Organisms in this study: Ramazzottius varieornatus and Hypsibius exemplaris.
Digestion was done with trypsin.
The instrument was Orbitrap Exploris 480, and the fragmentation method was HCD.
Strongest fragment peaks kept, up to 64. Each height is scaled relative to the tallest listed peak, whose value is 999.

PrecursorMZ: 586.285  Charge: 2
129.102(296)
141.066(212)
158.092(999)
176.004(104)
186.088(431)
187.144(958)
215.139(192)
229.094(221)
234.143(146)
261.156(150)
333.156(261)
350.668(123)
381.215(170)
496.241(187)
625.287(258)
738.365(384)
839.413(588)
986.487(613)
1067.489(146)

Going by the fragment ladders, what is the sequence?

The neutral mass of the precursor (m/z 586.285, 2+) is 1170.555 Da.

For the y series, read from the C-terminus and start from water plus a proton (19.018):
y2 234.143: +215.125 = a gap that could be K + S
y3 381.215: +147.072 = F
y4 496.241: +115.026 = D
y5 625.287: +129.046 = E
y6 738.365: +113.078 = L/I
y7 839.413: +101.048 = T
y8 986.487: +147.074 = F
The last y ion falls 185.08 short of MH+, which corresponds to a gap that could be A + N, or G + Q

b ions read from the N-terminal end; the starting point is a proton (1.007):
b2 186.088: +185.081 = a gap that could be A + N, or G + Q
b3 333.156: +147.068 = F

So far the sequence reads [gap 185.081]FTLEDF[gap 215.125], with masses in place of the unread parts. Mass does not tell L from I, so L stands for either.

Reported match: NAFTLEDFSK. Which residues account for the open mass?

185.081: NA, 185.080 by calculation
215.125: SK, 215.127 by calculation
The whole peptide comes to 1170.556 Da, against 1170.555 measured.

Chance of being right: 0.99
Explained peaks: y2 +SK = 234.143 | y3 +F = 381.215 | y4 +D = 496.241 | y5 +E = 625.287 | y6 +L = 738.365 | y7 +T = 839.413 | y8 +F = 986.487 | b2 +NA = 186.088 | b3 +F = 333.156 | y1-18 = 129.102 | a2 = 158.092 | internal TL-28 = 187.144 | internal TL = 215.139